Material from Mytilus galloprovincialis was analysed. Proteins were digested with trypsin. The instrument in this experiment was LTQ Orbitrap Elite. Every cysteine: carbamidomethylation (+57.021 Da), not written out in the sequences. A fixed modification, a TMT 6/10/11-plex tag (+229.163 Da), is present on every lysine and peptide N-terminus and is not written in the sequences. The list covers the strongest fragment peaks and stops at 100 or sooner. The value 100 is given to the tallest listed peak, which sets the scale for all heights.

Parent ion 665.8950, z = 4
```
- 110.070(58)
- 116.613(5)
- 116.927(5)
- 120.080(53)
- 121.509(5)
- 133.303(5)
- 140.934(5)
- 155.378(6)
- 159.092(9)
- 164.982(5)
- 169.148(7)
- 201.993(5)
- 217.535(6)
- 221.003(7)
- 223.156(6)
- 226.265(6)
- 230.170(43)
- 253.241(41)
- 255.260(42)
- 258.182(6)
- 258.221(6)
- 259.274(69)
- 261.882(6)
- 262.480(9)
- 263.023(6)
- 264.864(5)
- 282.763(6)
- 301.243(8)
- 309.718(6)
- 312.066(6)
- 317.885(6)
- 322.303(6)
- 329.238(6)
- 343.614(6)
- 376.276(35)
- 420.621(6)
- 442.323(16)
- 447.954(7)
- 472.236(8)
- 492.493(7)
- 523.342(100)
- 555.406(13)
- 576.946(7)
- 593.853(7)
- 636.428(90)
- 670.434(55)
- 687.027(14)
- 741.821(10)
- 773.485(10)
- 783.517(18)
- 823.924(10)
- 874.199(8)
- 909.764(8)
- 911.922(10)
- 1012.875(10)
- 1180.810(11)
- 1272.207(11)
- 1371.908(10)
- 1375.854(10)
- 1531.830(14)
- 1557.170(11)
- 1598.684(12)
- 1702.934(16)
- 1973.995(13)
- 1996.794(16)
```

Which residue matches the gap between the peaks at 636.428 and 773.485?
Delta = 137.057; match: histidine (H) (residue mass 137.059).

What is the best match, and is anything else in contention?
VLLDILTERPYPTFHLFK
P(correct): 0.99

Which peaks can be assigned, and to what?
110.07 -> imm(H), 120.08 -> imm(F), 230.17 -> intact tag, 301.24 -> a1, 329.24 -> b1, 376.28 -> y1, 442.32 -> b2, 523.34 -> y2, 555.41 -> b3, 636.43 -> y3, 670.43 -> b4, 773.49 -> y4, 783.52 -> b5

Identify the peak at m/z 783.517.
For m/z 783.517, the assignment is b5: the first 5 residues (VLLDI), charge 1+.